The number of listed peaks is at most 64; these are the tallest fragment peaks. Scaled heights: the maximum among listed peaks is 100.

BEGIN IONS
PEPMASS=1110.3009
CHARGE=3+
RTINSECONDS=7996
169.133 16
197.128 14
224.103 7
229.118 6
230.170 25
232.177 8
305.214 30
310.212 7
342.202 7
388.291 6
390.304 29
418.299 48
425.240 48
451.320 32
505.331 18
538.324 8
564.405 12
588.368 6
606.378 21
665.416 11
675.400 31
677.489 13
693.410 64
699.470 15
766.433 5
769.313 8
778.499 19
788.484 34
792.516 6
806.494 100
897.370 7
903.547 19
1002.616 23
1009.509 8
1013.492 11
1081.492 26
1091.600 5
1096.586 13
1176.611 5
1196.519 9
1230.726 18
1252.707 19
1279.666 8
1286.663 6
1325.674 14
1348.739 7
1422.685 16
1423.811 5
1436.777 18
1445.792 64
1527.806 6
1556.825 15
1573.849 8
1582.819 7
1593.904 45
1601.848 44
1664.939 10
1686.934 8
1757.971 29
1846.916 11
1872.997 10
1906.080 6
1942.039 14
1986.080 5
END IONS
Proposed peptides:
* [+304.2071]-ISTSLPVLDLIDAIQPGSINYDLLK[+304.2071] and a sodium ion in place of a proton (+21.982 Da), position not fixed by the fragments, probable
Protein: Plastin-2 (Lcp1, Q61233) | Precursor neutral mass: 3327.881 Da
Peak labels: 169.133: internal PV-CO, 197.128: internal PV, 229.118: internal LD, 305.214: tag ion, 310.212: internal LPV, 342.202: internal LDL, 390.304: a1+, 418.299: b1+, 425.240: internal PVLD, 451.320: y1+, 505.331: b2+, 538.324: internal PVLDL, 564.405: y2+, 588.368: b3-H2O+, 606.378: b3+, 665.416: a4+, 675.400: b4-H2O+, 677.489: y3+, 693.410: b4+, 778.499: a5+, 788.484: b5-H2O+, 806.494: b5+, 903.547: b6+, 1002.616: b7+, 1091.600: y6+, 1230.726: b9+, 1348.739: y9+, 1445.792: y10+, 1556.825: y11-NH3+, 1573.849: y11+, 1664.939: prec++, 1686.934: y12+, 1757.971: y13+, 1872.997: y14+, 1986.080: y15+

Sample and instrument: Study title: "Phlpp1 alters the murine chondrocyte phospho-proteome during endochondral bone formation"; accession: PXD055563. The origin of the sample is Mus musculus. Sample details: material: chondrocytes; extract: total protein (unenriched); fraction: 07. Enzyme: trypsin. Data were collected on Orbitrap Fusion Lumos.